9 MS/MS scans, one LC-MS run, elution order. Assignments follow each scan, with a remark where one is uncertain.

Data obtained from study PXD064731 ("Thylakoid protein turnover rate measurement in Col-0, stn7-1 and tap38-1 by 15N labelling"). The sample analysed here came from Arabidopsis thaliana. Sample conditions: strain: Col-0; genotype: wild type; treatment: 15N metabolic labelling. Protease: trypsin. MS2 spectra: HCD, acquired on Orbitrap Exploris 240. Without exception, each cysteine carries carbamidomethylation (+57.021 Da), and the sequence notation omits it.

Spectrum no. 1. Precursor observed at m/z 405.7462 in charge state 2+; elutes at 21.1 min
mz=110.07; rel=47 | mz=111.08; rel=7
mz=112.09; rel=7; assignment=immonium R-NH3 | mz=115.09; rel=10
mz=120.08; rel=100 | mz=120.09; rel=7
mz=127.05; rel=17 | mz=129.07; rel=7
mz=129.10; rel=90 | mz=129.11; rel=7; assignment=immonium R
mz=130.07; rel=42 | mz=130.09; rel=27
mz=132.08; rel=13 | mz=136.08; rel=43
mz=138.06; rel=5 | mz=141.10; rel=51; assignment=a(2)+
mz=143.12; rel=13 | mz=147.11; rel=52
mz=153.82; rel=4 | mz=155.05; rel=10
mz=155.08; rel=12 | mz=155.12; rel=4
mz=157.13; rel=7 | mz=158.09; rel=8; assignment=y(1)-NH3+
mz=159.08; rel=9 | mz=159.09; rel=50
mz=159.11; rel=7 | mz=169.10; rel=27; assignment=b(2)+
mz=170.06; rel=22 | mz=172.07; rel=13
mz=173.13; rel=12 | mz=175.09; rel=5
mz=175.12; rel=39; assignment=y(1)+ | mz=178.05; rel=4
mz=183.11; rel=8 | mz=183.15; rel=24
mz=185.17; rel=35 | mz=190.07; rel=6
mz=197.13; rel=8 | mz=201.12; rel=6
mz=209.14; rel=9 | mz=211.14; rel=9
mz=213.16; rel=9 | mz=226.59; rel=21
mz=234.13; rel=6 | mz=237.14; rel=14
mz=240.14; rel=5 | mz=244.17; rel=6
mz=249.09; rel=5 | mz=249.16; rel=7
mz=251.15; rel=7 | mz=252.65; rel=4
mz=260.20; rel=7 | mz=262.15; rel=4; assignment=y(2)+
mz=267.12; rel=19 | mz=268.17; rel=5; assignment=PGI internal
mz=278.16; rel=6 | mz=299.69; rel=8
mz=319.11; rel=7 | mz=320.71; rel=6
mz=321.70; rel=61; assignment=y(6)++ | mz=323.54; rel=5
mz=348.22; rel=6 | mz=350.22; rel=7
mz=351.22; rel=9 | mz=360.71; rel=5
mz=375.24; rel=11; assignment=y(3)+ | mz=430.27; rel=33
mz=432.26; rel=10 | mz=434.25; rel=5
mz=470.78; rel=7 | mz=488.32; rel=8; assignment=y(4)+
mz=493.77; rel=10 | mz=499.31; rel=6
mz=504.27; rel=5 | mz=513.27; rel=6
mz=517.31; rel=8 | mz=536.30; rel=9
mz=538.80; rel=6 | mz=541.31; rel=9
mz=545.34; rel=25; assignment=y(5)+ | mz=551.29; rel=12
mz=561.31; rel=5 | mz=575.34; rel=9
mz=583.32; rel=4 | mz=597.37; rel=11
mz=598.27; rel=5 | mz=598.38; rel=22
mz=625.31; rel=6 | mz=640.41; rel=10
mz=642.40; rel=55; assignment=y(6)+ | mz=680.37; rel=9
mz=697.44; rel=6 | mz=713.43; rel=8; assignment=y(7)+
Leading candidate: PAPGIISR (99%)
Mass error: +2.4 ppm
Intensity explained: 22%
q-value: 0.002

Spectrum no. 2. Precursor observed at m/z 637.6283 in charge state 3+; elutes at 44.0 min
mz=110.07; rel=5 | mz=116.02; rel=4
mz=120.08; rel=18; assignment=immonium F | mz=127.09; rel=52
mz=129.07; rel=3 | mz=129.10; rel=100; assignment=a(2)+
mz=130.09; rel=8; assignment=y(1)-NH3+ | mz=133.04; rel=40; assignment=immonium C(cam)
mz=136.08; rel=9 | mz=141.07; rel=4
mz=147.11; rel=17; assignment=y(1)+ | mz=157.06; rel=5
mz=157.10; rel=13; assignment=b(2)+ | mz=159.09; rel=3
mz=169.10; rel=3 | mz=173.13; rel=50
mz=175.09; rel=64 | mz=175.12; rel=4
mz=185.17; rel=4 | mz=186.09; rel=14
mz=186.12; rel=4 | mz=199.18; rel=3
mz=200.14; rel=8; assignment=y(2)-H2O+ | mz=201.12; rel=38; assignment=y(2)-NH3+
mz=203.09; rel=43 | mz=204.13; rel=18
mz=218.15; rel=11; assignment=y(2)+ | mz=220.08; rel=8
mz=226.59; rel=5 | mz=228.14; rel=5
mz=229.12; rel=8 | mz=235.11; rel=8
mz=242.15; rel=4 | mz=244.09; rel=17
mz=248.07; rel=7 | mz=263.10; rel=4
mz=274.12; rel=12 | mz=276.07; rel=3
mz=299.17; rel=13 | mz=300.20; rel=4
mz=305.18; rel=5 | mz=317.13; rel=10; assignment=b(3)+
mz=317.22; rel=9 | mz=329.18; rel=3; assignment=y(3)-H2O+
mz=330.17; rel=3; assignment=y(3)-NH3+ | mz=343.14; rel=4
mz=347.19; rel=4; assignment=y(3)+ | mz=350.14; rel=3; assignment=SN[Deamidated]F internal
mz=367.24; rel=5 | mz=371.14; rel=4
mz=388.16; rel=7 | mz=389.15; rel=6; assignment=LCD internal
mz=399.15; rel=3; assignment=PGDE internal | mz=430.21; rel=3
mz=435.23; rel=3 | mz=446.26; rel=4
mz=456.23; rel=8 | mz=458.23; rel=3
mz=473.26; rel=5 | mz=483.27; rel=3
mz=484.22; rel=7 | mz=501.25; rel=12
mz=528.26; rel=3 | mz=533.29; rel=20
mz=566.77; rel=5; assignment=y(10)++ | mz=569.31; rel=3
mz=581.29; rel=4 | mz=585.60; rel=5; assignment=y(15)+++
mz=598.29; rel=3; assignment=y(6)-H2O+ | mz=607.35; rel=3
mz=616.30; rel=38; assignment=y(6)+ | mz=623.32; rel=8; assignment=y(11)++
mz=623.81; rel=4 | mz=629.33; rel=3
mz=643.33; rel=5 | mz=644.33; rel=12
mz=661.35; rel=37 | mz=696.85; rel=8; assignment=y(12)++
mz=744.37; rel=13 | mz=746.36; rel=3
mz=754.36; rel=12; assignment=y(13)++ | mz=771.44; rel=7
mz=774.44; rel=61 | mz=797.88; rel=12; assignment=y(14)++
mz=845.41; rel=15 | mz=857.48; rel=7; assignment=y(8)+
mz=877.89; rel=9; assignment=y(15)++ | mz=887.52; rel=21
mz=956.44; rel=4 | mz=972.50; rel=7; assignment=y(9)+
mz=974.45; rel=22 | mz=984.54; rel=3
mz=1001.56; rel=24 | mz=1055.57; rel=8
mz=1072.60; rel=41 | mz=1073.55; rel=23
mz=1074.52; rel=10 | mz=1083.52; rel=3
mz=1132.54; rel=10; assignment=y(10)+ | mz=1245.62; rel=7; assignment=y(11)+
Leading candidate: GVCSN[Deamidated]FLCDLKPGDEAK (99%)
Mass error: +4.2 ppm
Intensity explained: 34%
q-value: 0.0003

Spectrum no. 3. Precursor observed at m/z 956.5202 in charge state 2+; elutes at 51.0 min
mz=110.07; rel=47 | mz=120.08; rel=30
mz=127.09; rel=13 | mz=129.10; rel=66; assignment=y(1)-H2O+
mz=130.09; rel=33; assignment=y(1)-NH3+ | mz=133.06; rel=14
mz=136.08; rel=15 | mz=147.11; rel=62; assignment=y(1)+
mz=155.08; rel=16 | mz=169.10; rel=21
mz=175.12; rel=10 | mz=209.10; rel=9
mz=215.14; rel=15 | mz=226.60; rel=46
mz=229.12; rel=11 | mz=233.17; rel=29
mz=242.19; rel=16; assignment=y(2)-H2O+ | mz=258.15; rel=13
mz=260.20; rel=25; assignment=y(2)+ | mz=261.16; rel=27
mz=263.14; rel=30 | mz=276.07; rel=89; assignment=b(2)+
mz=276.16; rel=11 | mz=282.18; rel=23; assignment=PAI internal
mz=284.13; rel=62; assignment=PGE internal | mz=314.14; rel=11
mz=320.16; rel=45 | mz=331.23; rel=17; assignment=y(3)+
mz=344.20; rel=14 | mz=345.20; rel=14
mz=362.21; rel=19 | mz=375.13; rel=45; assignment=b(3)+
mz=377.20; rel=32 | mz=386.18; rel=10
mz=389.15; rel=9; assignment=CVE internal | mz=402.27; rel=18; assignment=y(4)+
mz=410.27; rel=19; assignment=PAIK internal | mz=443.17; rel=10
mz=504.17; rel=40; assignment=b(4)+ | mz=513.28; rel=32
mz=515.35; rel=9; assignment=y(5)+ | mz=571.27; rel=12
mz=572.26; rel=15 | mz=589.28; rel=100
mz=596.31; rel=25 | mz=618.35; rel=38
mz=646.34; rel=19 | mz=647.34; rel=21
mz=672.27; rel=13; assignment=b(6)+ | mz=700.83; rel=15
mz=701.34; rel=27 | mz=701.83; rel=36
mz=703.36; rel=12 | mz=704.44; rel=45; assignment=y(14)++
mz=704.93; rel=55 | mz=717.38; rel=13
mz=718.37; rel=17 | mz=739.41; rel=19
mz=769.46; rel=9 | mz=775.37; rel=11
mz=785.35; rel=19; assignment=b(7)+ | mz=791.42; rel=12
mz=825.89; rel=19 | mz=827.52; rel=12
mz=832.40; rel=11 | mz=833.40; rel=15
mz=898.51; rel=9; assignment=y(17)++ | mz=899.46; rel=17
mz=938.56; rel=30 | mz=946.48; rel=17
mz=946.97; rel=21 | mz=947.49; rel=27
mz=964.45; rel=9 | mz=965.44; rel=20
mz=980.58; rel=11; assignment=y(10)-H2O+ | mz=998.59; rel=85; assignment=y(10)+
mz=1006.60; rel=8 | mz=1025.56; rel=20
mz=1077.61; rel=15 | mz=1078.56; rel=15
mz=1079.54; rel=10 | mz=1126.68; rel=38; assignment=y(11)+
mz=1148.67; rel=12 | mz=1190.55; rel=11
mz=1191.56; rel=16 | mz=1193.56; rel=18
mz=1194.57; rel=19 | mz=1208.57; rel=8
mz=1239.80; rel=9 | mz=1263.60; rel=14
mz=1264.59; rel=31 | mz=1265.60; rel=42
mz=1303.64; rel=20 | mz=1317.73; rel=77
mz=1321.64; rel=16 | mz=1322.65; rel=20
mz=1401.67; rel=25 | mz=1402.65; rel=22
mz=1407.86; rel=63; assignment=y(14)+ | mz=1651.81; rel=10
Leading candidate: DCVEPAIKPGETVLAAIK picked at isotope +1 (99%)
Intensity explained: 33%
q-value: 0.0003

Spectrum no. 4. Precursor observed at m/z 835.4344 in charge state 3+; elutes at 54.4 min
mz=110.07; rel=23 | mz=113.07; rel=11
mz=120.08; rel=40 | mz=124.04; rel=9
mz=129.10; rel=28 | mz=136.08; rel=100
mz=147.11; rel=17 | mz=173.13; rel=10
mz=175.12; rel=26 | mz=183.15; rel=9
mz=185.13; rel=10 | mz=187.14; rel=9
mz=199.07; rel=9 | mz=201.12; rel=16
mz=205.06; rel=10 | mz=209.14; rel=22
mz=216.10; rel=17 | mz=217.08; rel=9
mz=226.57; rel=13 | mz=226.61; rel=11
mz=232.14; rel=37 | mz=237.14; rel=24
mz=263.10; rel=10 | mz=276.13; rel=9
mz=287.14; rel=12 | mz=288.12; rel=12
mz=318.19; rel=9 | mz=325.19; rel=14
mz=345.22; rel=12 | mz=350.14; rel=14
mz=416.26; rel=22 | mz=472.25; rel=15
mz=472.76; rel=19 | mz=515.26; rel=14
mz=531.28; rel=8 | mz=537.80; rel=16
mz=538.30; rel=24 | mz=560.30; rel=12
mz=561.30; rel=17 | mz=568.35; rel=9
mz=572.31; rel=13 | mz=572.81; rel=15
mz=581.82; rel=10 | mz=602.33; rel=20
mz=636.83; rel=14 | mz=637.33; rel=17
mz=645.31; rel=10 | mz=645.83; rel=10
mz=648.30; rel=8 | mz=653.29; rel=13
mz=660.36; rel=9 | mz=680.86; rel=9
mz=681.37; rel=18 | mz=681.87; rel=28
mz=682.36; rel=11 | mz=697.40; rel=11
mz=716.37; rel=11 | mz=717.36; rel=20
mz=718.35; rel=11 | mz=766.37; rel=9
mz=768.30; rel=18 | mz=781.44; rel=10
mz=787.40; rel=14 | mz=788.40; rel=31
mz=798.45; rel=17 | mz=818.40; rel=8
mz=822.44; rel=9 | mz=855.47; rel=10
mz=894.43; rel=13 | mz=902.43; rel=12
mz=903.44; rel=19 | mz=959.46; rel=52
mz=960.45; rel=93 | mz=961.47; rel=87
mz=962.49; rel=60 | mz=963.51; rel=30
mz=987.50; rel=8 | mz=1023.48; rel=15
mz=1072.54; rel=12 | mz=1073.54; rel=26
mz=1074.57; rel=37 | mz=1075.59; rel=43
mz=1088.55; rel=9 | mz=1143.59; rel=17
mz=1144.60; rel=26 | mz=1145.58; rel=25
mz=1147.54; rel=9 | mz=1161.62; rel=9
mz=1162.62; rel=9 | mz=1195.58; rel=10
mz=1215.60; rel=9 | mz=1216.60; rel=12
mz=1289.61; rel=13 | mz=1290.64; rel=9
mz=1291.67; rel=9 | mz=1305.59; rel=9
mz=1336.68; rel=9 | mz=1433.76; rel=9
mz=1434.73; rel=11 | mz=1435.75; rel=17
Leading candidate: no reliable match

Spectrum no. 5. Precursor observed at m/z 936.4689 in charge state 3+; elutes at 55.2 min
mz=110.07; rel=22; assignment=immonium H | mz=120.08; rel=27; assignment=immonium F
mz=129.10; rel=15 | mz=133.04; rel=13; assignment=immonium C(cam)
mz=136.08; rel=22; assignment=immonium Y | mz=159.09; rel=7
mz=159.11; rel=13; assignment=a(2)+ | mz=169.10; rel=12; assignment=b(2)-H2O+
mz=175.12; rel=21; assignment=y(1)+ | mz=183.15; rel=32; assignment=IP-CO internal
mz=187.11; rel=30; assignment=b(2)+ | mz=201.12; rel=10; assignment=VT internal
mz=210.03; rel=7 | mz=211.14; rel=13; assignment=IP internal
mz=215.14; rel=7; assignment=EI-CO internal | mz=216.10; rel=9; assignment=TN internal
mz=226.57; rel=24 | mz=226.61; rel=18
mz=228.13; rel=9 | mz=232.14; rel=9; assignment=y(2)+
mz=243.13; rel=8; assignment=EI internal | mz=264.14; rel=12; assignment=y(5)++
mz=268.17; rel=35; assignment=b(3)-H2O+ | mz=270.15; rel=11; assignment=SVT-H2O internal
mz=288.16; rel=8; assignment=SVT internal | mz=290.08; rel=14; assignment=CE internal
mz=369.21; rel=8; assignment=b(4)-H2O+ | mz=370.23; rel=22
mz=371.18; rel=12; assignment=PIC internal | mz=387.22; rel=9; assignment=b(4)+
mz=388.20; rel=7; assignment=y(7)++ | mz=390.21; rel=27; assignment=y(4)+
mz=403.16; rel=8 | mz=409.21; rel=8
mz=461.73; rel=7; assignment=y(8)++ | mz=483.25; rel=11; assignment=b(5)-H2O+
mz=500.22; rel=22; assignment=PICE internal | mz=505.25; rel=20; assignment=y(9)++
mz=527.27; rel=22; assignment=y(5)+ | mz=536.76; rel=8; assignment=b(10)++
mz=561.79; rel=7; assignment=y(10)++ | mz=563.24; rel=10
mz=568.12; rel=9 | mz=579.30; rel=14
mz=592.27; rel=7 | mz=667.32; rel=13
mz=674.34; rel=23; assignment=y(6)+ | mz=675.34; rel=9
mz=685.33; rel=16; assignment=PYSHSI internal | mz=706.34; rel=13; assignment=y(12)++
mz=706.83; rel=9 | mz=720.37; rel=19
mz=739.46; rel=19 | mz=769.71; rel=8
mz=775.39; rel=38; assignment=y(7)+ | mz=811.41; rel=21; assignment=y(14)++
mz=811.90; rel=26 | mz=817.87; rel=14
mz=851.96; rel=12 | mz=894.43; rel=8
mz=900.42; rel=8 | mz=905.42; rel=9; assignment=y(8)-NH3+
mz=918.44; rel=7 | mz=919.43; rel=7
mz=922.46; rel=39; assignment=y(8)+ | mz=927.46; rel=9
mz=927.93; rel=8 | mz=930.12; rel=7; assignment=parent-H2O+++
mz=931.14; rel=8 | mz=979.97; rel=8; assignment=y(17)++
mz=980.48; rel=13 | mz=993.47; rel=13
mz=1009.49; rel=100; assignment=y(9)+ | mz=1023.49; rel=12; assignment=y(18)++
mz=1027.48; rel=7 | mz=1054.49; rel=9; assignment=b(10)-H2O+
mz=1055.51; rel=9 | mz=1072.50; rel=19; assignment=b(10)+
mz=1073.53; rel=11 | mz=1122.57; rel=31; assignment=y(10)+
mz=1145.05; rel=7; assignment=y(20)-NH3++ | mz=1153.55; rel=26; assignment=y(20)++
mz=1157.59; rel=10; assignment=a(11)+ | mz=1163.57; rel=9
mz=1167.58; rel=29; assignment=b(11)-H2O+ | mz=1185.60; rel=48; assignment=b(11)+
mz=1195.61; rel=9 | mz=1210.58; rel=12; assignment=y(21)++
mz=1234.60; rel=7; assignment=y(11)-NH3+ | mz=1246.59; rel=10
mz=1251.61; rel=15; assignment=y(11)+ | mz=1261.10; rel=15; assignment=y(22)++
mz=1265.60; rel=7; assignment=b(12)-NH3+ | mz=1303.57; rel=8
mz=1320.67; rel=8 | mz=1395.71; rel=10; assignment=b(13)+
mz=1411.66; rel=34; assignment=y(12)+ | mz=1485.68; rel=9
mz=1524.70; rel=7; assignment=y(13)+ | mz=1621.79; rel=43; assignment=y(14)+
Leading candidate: VSVTNPYSHSIPICEISFTFHSAGR picked at isotope +1 (99%)
Intensity explained: 71%
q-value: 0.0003

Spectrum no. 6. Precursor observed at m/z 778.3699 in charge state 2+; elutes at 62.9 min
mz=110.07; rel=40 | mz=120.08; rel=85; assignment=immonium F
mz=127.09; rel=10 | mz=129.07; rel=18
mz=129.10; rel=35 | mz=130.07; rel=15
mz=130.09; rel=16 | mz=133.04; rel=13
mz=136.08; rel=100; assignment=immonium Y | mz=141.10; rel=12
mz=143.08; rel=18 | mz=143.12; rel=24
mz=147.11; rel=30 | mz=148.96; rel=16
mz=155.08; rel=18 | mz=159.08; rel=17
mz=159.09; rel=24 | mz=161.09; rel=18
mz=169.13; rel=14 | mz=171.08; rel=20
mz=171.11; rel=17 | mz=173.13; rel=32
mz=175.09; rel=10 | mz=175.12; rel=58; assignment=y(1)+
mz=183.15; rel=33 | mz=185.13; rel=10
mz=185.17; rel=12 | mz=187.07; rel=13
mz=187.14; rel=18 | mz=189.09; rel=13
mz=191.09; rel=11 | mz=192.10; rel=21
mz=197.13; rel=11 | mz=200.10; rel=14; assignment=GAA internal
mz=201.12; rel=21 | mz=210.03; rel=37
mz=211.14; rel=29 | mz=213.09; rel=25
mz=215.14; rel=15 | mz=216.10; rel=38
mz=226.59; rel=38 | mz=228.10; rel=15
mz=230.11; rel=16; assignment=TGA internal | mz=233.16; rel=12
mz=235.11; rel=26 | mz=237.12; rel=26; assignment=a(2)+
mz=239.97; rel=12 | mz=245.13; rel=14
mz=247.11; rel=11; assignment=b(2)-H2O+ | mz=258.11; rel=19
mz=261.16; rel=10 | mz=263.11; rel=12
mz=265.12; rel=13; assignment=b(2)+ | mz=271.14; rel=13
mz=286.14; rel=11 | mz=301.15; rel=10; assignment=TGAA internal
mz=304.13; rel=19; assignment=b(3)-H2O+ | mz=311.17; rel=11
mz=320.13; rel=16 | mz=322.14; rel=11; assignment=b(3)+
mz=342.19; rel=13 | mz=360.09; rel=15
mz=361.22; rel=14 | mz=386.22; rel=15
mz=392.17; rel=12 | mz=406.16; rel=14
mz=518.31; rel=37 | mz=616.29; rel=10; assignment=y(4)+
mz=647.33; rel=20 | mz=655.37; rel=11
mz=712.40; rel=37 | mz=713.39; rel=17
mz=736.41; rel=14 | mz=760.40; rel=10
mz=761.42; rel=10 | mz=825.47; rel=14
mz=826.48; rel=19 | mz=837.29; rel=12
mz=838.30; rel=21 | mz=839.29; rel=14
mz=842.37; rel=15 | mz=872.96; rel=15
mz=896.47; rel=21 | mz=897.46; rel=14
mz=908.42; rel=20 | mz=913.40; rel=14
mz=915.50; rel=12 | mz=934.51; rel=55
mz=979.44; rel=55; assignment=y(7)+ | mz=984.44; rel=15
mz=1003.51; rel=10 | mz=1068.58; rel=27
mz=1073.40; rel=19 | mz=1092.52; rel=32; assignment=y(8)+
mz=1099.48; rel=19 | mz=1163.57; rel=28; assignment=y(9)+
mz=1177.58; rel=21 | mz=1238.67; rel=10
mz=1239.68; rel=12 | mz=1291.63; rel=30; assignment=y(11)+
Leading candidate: YTGAALAEYFMYR (99%)
Mass error: +4.8 ppm
Intensity explained: 25%
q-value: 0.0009

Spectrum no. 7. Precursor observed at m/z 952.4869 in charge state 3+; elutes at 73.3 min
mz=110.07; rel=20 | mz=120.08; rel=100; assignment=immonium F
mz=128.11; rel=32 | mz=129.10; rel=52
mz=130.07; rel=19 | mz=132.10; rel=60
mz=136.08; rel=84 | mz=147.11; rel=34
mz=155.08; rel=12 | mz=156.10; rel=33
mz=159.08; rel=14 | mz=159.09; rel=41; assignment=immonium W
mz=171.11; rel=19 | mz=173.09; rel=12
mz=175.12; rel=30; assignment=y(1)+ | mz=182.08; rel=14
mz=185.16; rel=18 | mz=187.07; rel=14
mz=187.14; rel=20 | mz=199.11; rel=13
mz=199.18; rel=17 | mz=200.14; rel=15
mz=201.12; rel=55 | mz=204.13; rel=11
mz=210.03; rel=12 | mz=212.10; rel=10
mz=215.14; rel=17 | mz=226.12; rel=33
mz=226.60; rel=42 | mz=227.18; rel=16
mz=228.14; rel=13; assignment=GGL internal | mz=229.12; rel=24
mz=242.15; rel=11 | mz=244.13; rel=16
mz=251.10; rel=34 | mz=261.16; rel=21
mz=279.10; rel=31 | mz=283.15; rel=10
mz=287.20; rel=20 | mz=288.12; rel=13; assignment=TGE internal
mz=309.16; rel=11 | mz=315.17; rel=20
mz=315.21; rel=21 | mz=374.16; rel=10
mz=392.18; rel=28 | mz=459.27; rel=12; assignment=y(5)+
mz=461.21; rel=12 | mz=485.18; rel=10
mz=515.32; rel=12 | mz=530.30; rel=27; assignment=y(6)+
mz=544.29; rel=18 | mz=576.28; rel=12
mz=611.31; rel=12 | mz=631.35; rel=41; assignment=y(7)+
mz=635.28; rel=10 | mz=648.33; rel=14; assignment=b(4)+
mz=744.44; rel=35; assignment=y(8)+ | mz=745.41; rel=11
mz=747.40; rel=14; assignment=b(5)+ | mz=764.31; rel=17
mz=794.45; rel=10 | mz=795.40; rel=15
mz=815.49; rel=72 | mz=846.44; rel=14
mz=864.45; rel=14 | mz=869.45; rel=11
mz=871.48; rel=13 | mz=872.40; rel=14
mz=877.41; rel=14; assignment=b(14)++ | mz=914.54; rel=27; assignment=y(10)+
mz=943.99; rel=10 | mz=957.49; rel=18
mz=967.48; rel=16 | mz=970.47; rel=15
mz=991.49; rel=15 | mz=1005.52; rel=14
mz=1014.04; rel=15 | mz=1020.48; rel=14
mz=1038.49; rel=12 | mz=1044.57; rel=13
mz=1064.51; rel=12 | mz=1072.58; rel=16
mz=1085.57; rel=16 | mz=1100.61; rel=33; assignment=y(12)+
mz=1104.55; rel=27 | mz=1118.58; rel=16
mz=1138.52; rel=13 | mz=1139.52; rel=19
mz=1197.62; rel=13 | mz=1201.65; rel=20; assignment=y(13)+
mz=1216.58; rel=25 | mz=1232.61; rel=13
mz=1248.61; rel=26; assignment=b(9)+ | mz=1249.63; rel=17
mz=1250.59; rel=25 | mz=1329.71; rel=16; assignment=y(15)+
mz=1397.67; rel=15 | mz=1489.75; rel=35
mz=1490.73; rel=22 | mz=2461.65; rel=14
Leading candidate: KWFWVQCNVFEGATGEVALTAGGGLR picked at isotope +2 (99%)
Intensity explained: 22%
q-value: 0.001

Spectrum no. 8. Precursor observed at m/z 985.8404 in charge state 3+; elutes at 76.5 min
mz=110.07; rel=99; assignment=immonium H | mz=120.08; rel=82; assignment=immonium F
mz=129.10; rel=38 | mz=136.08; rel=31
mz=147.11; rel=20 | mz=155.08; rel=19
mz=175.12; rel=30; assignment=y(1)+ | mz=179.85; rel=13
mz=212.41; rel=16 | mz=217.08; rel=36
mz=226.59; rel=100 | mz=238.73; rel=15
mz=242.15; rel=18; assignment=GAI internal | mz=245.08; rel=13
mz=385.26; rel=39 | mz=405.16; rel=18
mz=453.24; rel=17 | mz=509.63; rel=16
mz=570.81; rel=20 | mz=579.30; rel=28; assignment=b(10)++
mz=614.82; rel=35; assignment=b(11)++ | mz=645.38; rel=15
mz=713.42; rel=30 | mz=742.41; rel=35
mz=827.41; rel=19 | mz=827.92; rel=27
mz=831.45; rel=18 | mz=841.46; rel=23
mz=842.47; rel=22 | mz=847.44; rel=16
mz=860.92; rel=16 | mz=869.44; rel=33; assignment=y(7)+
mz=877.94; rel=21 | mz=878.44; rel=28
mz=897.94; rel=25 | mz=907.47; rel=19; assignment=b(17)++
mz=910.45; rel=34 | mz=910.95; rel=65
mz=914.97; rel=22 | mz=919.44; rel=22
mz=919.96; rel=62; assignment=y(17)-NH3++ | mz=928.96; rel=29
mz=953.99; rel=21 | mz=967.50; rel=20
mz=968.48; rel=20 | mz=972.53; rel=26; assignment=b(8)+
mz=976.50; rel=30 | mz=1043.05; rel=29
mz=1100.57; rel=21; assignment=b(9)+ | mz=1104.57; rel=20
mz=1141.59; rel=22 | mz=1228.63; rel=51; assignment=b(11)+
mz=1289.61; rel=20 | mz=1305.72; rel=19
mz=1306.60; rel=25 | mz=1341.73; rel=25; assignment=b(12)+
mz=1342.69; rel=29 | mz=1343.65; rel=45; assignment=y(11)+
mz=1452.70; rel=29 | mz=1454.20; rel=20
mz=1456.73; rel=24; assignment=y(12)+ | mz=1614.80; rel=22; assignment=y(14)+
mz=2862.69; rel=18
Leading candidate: ERVFQQALQGAIGTLNSCLSN[Deamidated]ELHLR (70%) or ERVFQQALQGAIGTLN[Deamidated]SCLSNELHLR (10%) or none of these (20%)

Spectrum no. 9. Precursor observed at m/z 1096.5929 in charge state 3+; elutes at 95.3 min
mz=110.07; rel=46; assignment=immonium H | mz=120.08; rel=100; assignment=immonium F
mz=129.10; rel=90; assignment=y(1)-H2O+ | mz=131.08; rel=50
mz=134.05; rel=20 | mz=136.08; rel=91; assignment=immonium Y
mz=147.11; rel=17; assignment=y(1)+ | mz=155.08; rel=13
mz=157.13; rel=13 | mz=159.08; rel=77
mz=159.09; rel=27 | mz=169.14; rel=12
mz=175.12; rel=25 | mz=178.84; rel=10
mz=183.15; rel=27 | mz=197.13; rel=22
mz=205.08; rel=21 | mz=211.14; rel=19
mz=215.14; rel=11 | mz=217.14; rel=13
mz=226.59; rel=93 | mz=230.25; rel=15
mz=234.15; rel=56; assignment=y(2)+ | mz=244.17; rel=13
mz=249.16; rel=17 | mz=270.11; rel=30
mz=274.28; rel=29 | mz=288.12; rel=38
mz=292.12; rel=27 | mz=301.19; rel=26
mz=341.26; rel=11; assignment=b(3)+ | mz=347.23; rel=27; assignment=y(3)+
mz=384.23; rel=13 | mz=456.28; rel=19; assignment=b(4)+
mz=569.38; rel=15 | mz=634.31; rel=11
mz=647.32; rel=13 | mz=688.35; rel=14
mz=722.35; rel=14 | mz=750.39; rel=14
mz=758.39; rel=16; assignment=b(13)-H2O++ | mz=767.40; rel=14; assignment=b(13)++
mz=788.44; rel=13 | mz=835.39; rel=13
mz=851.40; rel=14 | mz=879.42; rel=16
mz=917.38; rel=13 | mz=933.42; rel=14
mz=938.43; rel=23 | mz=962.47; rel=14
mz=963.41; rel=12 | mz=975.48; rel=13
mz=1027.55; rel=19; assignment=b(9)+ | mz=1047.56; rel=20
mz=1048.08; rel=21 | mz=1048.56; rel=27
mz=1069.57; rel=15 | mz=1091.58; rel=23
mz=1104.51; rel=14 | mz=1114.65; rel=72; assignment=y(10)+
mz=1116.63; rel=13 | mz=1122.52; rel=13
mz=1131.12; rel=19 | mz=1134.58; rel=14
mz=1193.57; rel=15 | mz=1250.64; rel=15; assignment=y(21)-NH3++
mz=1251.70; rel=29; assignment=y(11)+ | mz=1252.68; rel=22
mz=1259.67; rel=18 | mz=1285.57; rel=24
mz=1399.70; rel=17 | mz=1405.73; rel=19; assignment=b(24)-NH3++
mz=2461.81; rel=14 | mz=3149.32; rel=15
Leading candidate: KIVDQSVQEYLTEFLELHPDILESIISK picked at isotope +1 (90%)
Intensity explained: 35%
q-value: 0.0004